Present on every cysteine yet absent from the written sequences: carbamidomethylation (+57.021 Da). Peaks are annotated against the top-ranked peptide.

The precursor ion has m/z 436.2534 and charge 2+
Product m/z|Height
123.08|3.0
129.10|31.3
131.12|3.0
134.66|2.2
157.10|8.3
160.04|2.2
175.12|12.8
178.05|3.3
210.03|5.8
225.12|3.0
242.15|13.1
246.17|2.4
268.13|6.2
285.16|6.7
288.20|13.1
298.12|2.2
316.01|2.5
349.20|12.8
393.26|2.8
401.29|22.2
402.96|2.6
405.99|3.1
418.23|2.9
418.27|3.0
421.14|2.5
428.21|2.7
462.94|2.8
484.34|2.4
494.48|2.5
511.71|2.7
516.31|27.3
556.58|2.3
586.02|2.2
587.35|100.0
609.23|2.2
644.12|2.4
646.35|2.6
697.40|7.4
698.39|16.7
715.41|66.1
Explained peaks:
587.35	y5
715.41	y6
129.10	a1
516.31	y4
401.29	y3
698.39	y6-NH3
288.20	y2
349.20	y6-H2O 2+
175.12	y1
157.10	b1
285.16	b2
268.13	b2-NH3
428.21	QADI internal
Match: (+43.01)-IQADIIR (85%)
Modifications: carbamylation on the N-terminus | Calculated mass: 870.4923 Da | Precursor mass error: -0.1 ppm | Intensity explained: 78% | Bond coverage: 6 of 6 | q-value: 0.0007 | Source protein: S-adenosylmethionine synthase (metK, Q3ZZN7) | Residues: 215-221 | Neutral mass: 870.492 Da | Residues whose order the peaks leave open: none

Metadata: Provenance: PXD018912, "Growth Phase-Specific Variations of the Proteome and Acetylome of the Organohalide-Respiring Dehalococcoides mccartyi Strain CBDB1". The sample was prepared from Dehalococcoides mccartyi CBDB1. Recorded for this sample: strain: CBDB1; material: cells; medium: carbonate-buffered synthetic medium with acetate, hydrogen and 1,2,3-trichlorobenzene. enzyme=trypsin.